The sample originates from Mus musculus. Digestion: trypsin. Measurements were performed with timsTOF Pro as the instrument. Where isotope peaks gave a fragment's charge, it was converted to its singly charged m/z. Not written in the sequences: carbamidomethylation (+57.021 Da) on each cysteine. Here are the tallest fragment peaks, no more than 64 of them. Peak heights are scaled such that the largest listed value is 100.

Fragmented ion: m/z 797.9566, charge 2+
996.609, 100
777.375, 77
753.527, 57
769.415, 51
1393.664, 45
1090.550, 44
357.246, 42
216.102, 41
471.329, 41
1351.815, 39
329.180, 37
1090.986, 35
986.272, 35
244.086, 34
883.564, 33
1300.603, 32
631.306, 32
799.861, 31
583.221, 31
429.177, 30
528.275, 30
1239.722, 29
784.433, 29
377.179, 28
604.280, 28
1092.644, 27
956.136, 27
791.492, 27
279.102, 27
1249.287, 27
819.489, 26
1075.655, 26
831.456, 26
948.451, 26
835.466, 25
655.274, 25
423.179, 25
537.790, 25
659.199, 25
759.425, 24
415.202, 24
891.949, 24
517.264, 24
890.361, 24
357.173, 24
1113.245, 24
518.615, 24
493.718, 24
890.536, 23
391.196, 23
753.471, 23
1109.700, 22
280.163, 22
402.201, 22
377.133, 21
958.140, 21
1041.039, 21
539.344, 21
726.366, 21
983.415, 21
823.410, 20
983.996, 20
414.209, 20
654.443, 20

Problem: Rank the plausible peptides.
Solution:
1) NELELNEVALLPLK: 99%

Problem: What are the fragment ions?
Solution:
- y3, 357.25
- y6, 654.44
- y7, 753.53
- y9, 996.61
- y10, 1109.70
- y12, 1351.82
- b3, 357.17
- a2, 216.10
- a3, 329.18